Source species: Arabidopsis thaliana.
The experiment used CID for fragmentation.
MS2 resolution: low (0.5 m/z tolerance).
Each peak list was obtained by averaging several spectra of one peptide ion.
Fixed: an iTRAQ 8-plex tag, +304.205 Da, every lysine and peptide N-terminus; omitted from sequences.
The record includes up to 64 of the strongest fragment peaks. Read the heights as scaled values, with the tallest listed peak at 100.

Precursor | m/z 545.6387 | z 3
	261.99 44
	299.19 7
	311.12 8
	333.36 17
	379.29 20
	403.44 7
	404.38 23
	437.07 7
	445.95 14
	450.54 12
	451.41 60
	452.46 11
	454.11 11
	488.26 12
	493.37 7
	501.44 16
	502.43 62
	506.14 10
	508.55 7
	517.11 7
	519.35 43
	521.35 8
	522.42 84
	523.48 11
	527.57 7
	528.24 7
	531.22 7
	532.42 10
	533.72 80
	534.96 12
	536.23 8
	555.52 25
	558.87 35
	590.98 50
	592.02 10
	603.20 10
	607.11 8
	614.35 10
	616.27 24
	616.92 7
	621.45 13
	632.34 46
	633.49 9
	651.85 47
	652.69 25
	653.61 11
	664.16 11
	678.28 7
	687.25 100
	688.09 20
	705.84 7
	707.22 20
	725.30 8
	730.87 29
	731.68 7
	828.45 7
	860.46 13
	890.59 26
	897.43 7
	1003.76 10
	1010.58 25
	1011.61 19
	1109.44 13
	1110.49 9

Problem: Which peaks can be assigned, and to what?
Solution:
- 261.99: y2 +SR
- 333.36: y3 +A
- 519.35: y5 +DA
- 632.34: y6 +L
- 860.46: y8 +DI
- 517.11: y10^2 +TA
- 532.42: b3 +VAG
- 890.59: b7
- 445.95: b7^2
- 1003.76: b8 +I
- 502.43: b8^2
- 558.87: b9^2 +L
- 651.85: b11^2 +DA
- 687.25: b12^2 +A
- 730.87: b13^2 +S
- 614.35: y6-18
- 437.07: b7-18^2
- 493.37: b8-18^2
- 404.38: y4 or b1
- 616.27: y13^2 or b10^2
- 633.49: y6 iso1

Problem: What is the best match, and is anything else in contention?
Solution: VAGATADILDAASR (99%)

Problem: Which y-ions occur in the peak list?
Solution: y2, y3, y5, y6, y8 and y10.

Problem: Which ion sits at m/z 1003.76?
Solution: m/z 1003.76 is identified as b8, representing the first 8 residues (VAGATADI), charge 1+.

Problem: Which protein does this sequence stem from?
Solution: Nodulin-related protein 1 (NRP1, Q9ZQ80), residues 95 to 108.